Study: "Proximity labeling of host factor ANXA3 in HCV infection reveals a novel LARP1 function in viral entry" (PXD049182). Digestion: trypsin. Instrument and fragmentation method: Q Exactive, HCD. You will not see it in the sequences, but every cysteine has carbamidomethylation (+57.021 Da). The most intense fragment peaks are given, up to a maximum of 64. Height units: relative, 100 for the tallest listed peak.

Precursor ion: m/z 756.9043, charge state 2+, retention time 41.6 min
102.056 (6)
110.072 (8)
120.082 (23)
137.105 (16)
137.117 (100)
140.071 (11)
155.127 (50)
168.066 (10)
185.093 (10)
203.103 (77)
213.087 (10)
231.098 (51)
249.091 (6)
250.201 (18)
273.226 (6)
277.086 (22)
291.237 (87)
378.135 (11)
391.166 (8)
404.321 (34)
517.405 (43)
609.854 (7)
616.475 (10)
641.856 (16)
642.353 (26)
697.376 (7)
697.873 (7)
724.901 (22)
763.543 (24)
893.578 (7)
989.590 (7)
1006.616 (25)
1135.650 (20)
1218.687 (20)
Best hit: TEM(ox)ENEFVLIK(+8)K(+8) (prob. 99%)
Chemical formula: C54[13C]12H109N11[15N]4O22S | Precursor error: +4.2 ppm | Share of listed intensity explained: 82% | Bonds covered: 8 of 11 | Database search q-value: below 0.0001 | Protein match: Keratin, type II cytoskeletal 8 (KRT8, P05787) | Location: 187-198 | Observed mass: 1511.794 Da | Order not fixed by the main ion series: T1-E2, E4-E6
Identified fragments: y1-H2O 137.117 | y2 291.237 | a2 203.103 | b2 231.098 | y1 155.127 | y4 517.405 | y3 404.321 | y10 2+ M+1 642.353 | y6 763.543 | immonium F 120.082 | parent-CH4SO 2+ 724.901 | int EM(ox) 277.086 | int IK(+8) 250.201 | y10 2+ 641.856 | b3 378.135 | b2-H2O 213.087 | y5 616.475 | y10-CH4SO 2+ 609.854 | y11-H2O 2+ M+1 697.873 | y11-H2O 2+ 697.376 | immonium E 102.056 | y2-H2O 273.226 | int EM(ox)-CO 249.091